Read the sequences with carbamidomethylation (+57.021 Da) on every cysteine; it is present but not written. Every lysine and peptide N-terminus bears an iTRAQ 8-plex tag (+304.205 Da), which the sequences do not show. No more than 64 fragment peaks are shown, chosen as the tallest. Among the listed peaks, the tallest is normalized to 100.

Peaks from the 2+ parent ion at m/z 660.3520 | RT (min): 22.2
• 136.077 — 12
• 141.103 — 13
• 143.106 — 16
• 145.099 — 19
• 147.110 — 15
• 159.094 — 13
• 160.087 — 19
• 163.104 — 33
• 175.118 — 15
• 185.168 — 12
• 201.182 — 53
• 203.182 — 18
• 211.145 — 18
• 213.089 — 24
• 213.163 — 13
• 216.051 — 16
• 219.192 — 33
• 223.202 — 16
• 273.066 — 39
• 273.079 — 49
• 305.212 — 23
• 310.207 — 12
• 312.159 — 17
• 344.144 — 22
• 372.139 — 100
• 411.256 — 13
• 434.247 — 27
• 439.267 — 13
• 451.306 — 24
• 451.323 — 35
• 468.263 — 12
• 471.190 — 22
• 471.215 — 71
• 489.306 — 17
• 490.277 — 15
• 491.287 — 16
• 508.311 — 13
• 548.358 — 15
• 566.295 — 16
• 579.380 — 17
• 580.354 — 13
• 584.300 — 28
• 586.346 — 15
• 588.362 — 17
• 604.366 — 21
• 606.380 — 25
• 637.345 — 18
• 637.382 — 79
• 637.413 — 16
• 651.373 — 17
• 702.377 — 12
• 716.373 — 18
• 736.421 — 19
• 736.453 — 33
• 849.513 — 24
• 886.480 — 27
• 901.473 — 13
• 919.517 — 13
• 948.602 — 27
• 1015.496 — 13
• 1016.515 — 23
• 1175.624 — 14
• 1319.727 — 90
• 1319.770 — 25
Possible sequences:
1. EGIPEALMR - 90%
Molecular formula: C50[13C]7H98N15[15N]O17S | Monoisotopic mass: 1318.7222 Da | Cleavages seen: 6 of 8 | Precursor neutral mass: 1318.689 Da | Order taken from the database: P4-E5, L7-M8
Annotation:
ion	m/z
y1	175.118
y4	490.277
y6	716.373
y8	886.480
b1	434.247
b2	491.287
b3	604.366
b6	901.473
b3-H2O	586.346
p-H2O++	651.373
p	1319.727
whole tag	305.212

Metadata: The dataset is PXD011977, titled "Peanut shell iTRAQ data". Sample organism: Arachis hypogaea. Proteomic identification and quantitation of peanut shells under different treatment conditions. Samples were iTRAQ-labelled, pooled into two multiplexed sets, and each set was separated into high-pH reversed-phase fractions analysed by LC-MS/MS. Recorded for this sample: run type: fraction series; material: shell; extract: high-pH reversed-phase peptide fraction; itraq channels: mixed treatment conditions. The protease used was trypsin. Measured on TripleTOF 5600.